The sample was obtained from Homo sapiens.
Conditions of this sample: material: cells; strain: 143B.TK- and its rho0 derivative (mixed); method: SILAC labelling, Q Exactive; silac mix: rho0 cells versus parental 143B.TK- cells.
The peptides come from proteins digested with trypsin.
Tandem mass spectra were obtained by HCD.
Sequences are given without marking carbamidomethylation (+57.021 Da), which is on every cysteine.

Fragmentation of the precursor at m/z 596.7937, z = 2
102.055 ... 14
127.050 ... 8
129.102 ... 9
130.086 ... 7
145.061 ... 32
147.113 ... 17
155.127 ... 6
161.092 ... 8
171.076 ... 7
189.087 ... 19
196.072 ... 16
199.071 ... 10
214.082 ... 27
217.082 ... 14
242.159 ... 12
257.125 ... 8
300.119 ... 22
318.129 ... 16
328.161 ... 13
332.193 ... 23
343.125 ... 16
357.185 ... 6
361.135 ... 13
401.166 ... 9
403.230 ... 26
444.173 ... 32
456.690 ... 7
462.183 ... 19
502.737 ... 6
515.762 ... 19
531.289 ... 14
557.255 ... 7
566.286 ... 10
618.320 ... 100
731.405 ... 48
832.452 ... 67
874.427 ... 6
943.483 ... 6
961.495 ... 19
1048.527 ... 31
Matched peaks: y1 +K = 147.113; y3 +GQ = 332.193; y4 +A = 403.230; y5 +Q = 531.289; y6 +S = 618.320; y7 +L = 731.405; y8 +T = 832.452; y9 +E = 961.495; y10 +S = 1048.527; b1 +[Carbamyl]-T = 145.061; b3 +SE = 361.135; b4 +T = 462.183; y1-H2O = 129.102; y1-NH3 = 130.086; y9-H2O = 943.483; y10-H2O 2+ = 515.762; b2-H2O = 214.082; b3-H2O = 343.125; b4-H2O = 444.173; b5-H2O = 557.255; int(SE-CO) = 189.087; int(SE-H2O) = 199.071; int(SE) = 217.082; int(QAG) = 257.125; int(SET-H2O) = 300.119; int(SET) = 318.129; Imm-E = 102.055
What it could be: {"[Carbamyl]-TSETLSQAGQK": 0.99}
Elemental formula: C47H81N15O21; Error: -0.2 ppm; Intensity explained: 85%; Backbone bonds with an ion: 9 of 10; From protein: Tumor protein D52 (TPD52, P55327); Protein positions: 139-149; Organism: Homo sapiens; Precursor neutral mass: 1191.573 Da; Residues the ladder does not order: G9-Q10